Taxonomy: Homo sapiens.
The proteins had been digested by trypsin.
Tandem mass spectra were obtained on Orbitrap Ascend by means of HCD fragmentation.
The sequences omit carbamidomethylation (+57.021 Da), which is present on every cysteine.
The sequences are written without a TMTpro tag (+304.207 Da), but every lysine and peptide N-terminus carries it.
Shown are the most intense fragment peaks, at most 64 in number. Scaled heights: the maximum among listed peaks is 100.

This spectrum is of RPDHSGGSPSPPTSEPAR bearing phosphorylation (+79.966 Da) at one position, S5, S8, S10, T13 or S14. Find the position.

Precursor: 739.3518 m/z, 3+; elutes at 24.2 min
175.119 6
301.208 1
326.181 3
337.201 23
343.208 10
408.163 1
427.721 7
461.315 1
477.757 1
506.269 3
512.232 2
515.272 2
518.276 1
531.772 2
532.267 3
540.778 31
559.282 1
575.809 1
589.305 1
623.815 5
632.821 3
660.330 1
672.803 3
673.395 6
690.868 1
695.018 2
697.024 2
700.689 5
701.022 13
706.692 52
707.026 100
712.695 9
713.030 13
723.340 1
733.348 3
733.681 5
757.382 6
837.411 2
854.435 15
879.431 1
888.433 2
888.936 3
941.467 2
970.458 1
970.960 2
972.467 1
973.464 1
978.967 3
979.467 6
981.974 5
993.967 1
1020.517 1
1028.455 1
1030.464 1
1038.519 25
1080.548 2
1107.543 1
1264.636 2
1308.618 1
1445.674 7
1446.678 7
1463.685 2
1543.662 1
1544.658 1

Site: S8. Peptide: RPDHSGGS[+79.9663]PSPPTSEPAR. A modification at S8 accounts for y9 at 941.467 and y10 at 1038.519, whereas one at S10 does not. The signal assigned to b6^2 at 477.757 and b7^2 at 506.269 is compatible with S8 and not with S5. y8^2 at 427.721, y8 at 854.435 and y10 at 1038.519 can be explained by S8 but not by T13.

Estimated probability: 99%
Annotation: precursor-H3PO4^3+i at 707.026, precursor-H3PO4^3 at 706.692, b8-H3PO4^2 at 540.778, y10 at 1038.519, b3^2 at 337.201, y8 at 854.435, y3 at 343.208, y15-H3PO4+i at 1446.678, y15-H3PO4 at 1445.674, y8^2 at 427.721, y7 at 757.382, y1 at 175.119, b3 at 673.395, precursor-NH3^3 at 733.681, b10-H2O^2 at 672.803, b15-H3PO4^2+i at 888.936, y3-NH3 at 326.181, b10-H3PO4^2 at 632.821, b7^2 at 506.269, precursor-H2O^3 at 733.348, b15-H3PO4^2 at 888.433, y9 at 941.467, b8-H3PO4 at 1080.548, int PPTSE at 512.232, b10-H3PO4 at 1264.636, y8-NH3 at 837.411, y5 at 559.282, b1 at 461.315, y15+i at 1544.658, y10-H2O at 1020.517, y14-H3PO4 at 1308.618, y15 at 1543.662, y11-H3PO4 at 1107.543, y6 at 660.330, b6^2 at 477.757, b9-H3PO4^2 at 589.305, y15-H3PO4^2 at 723.340